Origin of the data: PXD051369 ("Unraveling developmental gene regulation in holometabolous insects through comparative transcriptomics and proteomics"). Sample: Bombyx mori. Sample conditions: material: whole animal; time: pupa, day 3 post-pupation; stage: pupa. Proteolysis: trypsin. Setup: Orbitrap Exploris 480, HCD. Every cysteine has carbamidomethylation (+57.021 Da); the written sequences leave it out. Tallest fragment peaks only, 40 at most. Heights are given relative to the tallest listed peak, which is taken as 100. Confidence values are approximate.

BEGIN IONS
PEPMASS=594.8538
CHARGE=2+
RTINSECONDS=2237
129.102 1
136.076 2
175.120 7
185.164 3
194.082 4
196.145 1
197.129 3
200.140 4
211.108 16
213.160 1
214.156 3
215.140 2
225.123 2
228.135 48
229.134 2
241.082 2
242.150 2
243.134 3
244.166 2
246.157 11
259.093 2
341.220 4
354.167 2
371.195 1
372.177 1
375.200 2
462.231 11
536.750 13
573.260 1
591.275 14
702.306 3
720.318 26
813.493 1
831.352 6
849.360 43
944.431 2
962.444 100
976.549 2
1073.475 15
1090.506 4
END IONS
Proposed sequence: VLYGTSKPVPK 0.90
Calculated monoisotopic mass: 1187.6914 Da | Intensity explained: 3% | Protein's organism: Bombyx mori | Residues whose order the peaks leave open: V1-L2, G4-V9, P10-K11
Fragment ions:
m/z 129.102: y1-H2O
m/z 136.076: imm Y
m/z 185.164: a2
m/z 213.160: b2
m/z 244.166: y2
m/z 813.493: y8
m/z 976.549: y9
Likely co-fragmented peptide: VQLEEESEAR [z=2] - y1 175.120, b2 228.135, y2 246.157, b3 341.220, y3 375.200, y4 462.231, y5 591.275, y6 720.318, y7 849.360, y8 962.444, y9 1090.506